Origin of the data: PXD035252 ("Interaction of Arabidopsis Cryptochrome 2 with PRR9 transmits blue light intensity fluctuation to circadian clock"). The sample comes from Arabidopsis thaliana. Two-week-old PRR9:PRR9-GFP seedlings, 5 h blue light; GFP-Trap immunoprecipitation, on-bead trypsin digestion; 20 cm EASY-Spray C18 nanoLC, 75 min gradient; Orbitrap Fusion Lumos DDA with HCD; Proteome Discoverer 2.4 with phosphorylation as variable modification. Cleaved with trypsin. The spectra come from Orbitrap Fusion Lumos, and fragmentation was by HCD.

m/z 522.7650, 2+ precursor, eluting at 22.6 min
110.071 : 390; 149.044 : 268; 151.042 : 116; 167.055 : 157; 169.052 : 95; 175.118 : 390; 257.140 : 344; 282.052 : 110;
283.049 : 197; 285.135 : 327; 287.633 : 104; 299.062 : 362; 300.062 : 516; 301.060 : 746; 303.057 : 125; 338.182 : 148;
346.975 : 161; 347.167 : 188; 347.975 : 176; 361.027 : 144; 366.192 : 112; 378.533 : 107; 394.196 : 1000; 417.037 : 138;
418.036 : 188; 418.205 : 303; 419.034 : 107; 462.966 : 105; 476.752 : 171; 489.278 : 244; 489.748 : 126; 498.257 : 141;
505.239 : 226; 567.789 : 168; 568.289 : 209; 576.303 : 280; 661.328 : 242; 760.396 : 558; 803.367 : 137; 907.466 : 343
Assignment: HFVGDGGTVR, probability 0.99
Mods: none
Share of listed intensity explained: 30%
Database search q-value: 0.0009
Residues the ladder does not order: G4-D5, G6-V9
Interpreted peaks: 760.396 = y8, 110.071 = H immonium, 175.118 = y1, 257.140 = a2, 907.466 = y9, 285.135 = b2, 489.278 = y5, 661.328 = y7, 366.192 = b3-H2O